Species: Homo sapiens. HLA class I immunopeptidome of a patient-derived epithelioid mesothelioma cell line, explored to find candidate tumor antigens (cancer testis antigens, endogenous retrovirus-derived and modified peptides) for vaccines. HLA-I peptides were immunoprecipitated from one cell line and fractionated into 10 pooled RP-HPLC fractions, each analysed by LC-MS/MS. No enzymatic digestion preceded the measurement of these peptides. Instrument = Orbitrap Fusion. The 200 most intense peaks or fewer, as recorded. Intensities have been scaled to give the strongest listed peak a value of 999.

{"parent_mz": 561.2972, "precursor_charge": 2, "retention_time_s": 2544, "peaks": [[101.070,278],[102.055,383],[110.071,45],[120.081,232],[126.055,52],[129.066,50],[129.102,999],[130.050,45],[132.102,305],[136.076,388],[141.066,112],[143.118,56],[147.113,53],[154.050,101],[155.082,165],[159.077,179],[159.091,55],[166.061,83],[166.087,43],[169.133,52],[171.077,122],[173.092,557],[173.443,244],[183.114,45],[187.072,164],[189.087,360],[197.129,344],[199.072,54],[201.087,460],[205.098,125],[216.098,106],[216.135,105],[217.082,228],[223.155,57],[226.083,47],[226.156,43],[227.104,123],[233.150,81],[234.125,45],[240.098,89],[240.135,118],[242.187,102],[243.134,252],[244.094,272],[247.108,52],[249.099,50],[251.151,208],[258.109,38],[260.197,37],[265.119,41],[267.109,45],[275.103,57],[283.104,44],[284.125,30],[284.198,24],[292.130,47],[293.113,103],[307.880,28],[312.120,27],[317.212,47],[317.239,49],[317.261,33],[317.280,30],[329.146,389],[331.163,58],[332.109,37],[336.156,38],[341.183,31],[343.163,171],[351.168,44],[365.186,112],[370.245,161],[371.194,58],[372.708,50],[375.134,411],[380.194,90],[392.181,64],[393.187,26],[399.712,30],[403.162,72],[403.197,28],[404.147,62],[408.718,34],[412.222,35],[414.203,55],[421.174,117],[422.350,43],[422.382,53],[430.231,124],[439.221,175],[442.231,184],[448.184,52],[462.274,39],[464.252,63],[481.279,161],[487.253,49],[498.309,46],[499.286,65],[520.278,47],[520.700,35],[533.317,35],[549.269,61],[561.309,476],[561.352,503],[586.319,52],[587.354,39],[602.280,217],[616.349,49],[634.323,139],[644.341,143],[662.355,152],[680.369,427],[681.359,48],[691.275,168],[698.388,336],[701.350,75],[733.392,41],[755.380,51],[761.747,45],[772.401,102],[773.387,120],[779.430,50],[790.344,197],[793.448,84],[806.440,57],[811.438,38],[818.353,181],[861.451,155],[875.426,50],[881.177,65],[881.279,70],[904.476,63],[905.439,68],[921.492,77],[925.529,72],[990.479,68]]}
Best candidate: AEQLKQYEI, high, 99%
Modified residues: none
Chemical formula: C50H80N12O17
Calculated mass: 1120.5764 Da
Intensity explained: 31%
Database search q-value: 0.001
From protein: Formin-binding protein 4 (FNBP4, Q8N3X1)
Taxon: Homo sapiens
Neutral mass: 1120.580 Da
Order not fixed by the main ion series: A1-E2, K5-Q6
Peak assignments: 101.070 is imm(Q) | 102.055 is imm(E) | 132.102 is y1 | 136.076 is imm(Y) | 173.092 is a2 | 201.087 is b2 | 243.134 is y2-H2O | 312.120 is b3-NH3 | 329.146 is b3 | 341.183 is b6-NH3(2+) | 370.245 is int QLK | 371.194 is int EQL | 403.162 is int QYE-H2O | 421.174 is int QYE | 442.231 is b4 | 499.286 is int EQLK | 549.269 is int KQYE | 662.355 is y5-H2O | 680.369 is y5 | 681.359 is b6-NH3 | 698.388 is b6 | 793.448 is y6 | 861.451 is b7 | 904.476 is y7-NH3 | 921.492 is y7 | 990.479 is b8